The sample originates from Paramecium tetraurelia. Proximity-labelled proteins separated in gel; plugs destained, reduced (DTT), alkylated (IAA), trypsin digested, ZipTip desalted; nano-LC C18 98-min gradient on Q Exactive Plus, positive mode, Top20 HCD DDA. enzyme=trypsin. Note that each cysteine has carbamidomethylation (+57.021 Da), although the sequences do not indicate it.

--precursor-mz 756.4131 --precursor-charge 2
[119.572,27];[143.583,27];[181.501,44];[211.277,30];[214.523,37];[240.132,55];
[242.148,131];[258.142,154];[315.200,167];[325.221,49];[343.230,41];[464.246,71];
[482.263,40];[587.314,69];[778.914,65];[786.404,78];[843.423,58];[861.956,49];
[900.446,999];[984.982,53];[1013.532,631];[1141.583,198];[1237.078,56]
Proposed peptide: VGTLQLGGGAASNAPAK (almost certain)
Calculated mass: 1510.8104 Da
Precursor error: +0.9 ppm
Share of listed intensity explained: 82%
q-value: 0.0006
From protein: Chromosome undetermined scaffold_11, whole genome shotgun sequence (GSPATT00003155001, A0BIU4)
Protein positions: 62-78
Measured neutral mass: 1510.812 Da
Residues whose order the peaks leave open: V1-T3, G9-A11, S12-A14, P15-K17
Assignments: b_3-18 at 240.132, internal LQ at 242.148, b_3 at 258.142, y_3 at 315.200, b_5-17 at 482.263, y_6 at 587.314, y_9 at 786.404, y_10 at 843.423, y_11 at 900.446, y_12 at 1013.532, y_13 at 1141.583